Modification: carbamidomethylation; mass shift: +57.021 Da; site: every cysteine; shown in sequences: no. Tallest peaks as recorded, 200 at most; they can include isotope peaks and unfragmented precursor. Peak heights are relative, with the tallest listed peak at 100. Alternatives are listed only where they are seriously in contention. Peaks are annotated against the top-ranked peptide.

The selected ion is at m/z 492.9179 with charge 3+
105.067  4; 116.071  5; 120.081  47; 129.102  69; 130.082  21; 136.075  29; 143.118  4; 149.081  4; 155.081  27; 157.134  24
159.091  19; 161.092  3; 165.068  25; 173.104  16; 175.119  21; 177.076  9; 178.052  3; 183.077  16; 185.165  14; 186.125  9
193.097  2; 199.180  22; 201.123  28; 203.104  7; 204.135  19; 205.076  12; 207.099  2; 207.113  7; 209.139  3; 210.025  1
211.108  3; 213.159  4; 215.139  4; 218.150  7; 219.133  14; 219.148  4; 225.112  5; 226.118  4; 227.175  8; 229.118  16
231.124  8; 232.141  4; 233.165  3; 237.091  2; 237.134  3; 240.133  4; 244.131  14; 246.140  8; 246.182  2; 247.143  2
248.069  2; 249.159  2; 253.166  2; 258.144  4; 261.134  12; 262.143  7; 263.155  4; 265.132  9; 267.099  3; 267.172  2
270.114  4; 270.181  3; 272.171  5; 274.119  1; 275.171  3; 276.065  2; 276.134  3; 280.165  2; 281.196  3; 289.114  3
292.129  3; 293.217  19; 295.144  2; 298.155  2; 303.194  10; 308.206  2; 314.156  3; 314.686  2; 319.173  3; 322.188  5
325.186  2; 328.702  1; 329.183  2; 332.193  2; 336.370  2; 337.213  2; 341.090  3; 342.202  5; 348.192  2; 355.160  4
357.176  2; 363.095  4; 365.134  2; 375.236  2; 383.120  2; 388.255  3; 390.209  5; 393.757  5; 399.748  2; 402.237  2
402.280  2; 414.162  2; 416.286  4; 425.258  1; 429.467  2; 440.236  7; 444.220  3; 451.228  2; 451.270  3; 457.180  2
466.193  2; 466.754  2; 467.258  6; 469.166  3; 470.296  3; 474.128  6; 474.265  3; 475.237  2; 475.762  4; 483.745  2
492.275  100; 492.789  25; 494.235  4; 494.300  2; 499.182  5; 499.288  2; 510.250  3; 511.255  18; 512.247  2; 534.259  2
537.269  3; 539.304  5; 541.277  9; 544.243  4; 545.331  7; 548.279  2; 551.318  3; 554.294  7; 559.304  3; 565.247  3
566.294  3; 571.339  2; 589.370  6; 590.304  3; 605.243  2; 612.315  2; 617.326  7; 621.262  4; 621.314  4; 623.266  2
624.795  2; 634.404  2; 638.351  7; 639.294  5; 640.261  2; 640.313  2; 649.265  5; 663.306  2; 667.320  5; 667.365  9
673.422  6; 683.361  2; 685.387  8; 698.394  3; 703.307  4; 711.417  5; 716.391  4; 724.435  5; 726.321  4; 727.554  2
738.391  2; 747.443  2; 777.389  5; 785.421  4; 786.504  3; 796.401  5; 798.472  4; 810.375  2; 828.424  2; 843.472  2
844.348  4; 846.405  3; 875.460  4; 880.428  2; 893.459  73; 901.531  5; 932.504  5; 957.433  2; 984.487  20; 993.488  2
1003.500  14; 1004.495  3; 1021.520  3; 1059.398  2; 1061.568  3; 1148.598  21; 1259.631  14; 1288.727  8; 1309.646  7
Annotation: 204.135: y2; 416.286: y4; 545.331: y5; 673.422: y6; 337.213: y6++; 786.504: y7; 393.757: y7++; 901.531: y8; 451.270: y8++; 1061.568: y9; 1148.598: y10; 129.102: y1-H2O; 186.125: y2-H2O; 328.702: y6-NH3++; 566.294: y10-NH3++; 1259.631: y11-NH3; 183.077: b2-H2O
Best match: EAQSCDLKELVGK
Estimated confidence: 90%
PTMs: only the fixed ones; Molecular formula: C61H105N17O23S; Precursor mass error: +1.9 ppm; Bond coverage: 8 of 12; Protein match: Small ribosomal subunit protein eS1 (LOC112275360, A9SLV9); Protein positions: 175-187

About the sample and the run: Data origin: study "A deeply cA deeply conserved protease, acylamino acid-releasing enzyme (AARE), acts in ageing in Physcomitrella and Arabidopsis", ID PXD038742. Protonema extracts; anti-GFP (GFP-Trap) immunoprecipitation of Citrine-tagged AARE; SDS-PAGE band excision or on-bead trypsin digestion, C18 StageTips; nanoLC-MS/MS on Orbitrap Q Exactive Plus; Mascot and MaxQuant label-free quantification. The sample: organism: Physcomitrella patens. Proteolysis: trypsin.